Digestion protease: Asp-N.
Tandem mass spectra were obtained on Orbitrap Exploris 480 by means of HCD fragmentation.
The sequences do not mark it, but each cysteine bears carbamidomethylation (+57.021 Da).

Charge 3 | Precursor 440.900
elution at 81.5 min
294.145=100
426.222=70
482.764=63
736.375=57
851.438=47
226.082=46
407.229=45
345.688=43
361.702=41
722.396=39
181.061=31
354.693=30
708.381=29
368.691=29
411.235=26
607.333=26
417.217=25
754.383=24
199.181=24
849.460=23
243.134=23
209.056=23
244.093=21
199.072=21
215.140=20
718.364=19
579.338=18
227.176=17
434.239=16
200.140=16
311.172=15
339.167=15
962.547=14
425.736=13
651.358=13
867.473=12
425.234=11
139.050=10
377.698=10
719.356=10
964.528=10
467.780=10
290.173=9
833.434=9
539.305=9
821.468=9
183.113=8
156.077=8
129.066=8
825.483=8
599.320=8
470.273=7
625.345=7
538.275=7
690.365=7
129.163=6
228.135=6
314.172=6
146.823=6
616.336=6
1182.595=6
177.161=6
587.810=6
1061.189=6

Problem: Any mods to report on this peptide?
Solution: No, nothing to report.

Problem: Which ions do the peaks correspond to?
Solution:
426.222 → y7(2+)
482.764 → y8(2+)
851.438 → y7
226.082 → b2-H2O
361.702 → y6(2+)
722.396 → y6
417.217 → y7-H2O(2+)
244.093 → b2
339.167 → b3-H2O
651.358 → y5
964.528 → y8
833.434 → y7-H2O
539.305 → y9(2+)
470.273 → internal-EALR
538.275 → y4
314.172 → internal-LEA
587.810 → y10-NH3(2+)

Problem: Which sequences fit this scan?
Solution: ENLLEALREHP 99%

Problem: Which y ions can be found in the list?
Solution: y4, y5, y6, y7, y8 and y9.

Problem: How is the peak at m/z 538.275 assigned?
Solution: The ion observed at m/z 538.275 is y4. It represents the last 4 residues (REHP), charge 1+.

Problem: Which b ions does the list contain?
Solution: b2.